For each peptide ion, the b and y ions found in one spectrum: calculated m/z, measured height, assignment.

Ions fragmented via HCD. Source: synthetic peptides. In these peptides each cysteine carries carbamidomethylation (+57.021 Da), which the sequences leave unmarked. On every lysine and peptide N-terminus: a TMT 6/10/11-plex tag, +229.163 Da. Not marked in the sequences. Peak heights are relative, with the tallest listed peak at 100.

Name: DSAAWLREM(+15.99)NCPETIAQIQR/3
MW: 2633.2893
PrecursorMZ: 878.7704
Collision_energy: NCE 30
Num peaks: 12
175.119 100 y1
345.197 80 b1
574.303 40 b4
615.357 40 y5
728.441 20 y6
760.383 40 b5
790.363 40 b11^2
953.935 20 b14^2
1045.995 20 b16^2
1055.584 100 y9
1145.557 20 y19^2
1215.615 20 y10

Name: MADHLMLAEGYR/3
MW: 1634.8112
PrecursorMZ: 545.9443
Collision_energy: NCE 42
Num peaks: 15
175.119 16 y1
338.182 1 y2
342.670 44 b4^2
361.211 6 b1
395.204 15 y3
399.212 6 b5^2
432.248 7 b2
464.733 1 b6^2
524.246 4 y4
547.275 100 b3
595.283 13 y5
684.334 23 b4
708.367 16 y6
839.408 17 y7
952.492 4 y8

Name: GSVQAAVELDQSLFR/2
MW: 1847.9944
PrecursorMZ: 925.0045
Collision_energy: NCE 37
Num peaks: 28
175.119 36 y1
287.192 16 b1
322.187 7 y2
374.224 42 b2
435.271 5 y3
473.292 34 b3
522.303 8 y4
601.351 50 b4
650.362 100 y5
672.388 38 b5
743.425 53 b6
765.389 8 y6
842.493 31 b7
878.473 18 y7
971.536 33 b8
1007.516 12 y8
1084.620 10 b9
1106.584 12 y9
1177.621 17 y10
1199.647 28 b10
1248.658 19 y11
1327.706 3 b11
1376.717 13 y12
1414.738 3 b12
1475.785 6 y13
1527.822 1 b13
1562.817 4 y14
1674.890 7 b14

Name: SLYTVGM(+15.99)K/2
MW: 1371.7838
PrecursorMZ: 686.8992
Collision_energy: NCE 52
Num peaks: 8
317.202 100 b1
376.276 16 y1
430.286 46 b2
523.311 1 y2
593.350 25 b3
694.397 9 b4
793.466 1 b5
850.487 1 b6

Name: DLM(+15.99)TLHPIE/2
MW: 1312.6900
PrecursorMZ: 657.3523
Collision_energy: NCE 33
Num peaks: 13
148.060 1 y1
261.145 15 y2
345.197 5 b1
358.197 100 y3
458.281 4 b2
478.757 49 b6^2
495.256 11 y4
527.284 12 b7^2
583.826 21 b8^2
605.317 5 b3
706.364 20 b4
819.448 45 b5
956.507 41 b6

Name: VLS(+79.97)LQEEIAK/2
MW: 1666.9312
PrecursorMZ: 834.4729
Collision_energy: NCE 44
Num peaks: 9
329.239 100 b1
376.276 66 y1
442.323 38 b2
447.313 54 y2
560.397 24 y3
689.440 14 y4
818.482 11 y5
946.541 7 y6
1059.625 3 y7

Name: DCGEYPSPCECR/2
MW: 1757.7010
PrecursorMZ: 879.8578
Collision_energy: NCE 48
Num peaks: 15
175.119 45 y1
335.150 56 y2
345.197 73 b1
505.228 30 b2
562.249 41 b3
624.223 3 y4
691.292 100 b4
721.276 14 y5
808.308 5 y6
854.355 24 b5
905.360 9 y7
951.408 2 b6
1038.440 2 b7
1068.424 5 y8
1414.518 2 y11

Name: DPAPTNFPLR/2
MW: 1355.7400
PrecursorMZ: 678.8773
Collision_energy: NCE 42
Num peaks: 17
175.119 40 y1
288.203 1 y2
345.197 100 b1
385.256 18 y3
422.737 1 y7^2
442.250 11 b2
513.287 47 b3
532.324 9 y4
646.367 4 y5
711.387 6 b5
747.415 4 y6
825.430 23 b6
844.468 12 y7
915.505 4 y8
972.499 4 b7
1012.557 82 y9
1182.636 1 b9

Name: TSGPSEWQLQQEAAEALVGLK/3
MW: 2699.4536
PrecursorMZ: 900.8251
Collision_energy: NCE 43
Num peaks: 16
331.218 9 b1
376.276 71 y1
418.250 11 b2
475.271 21 b3
489.360 24 y2
546.381 85 y3
645.450 41 y4
659.356 18 b5
758.534 16 y5
788.399 100 b6
829.571 13 y6
958.613 6 y7
974.478 27 b7
1102.537 45 b8
1215.621 22 b9
1343.679 11 b10